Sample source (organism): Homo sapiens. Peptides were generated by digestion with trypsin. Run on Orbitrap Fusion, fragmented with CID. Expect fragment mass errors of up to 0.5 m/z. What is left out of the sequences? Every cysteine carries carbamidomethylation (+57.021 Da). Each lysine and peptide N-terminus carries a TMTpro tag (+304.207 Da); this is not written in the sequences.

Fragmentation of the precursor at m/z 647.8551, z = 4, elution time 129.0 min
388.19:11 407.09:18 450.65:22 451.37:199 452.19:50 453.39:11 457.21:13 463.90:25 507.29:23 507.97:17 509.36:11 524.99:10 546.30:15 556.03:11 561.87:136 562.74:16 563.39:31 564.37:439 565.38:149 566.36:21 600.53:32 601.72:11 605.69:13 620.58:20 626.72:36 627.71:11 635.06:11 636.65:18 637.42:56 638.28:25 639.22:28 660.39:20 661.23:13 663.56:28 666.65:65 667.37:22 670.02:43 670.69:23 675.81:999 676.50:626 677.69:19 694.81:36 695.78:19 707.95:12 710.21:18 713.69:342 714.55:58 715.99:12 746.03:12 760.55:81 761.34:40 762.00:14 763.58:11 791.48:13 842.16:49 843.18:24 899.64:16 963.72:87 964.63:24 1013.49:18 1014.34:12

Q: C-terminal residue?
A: That is lysine (K).

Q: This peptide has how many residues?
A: 15 residues long.

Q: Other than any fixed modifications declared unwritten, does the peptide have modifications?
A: Nope.

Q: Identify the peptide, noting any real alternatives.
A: GFSGGMKDMYDQVLK (99%)

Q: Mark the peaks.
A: {"451.37": "y1", "452.19": "y1 iso1", "564.37": "y2", "565.38": "y2 iso1", "637.42": "b7²⁺", "663.56": "y3", "760.55": "b9²⁺", "842.16": "b10²⁺", "963.72": "b12²⁺"}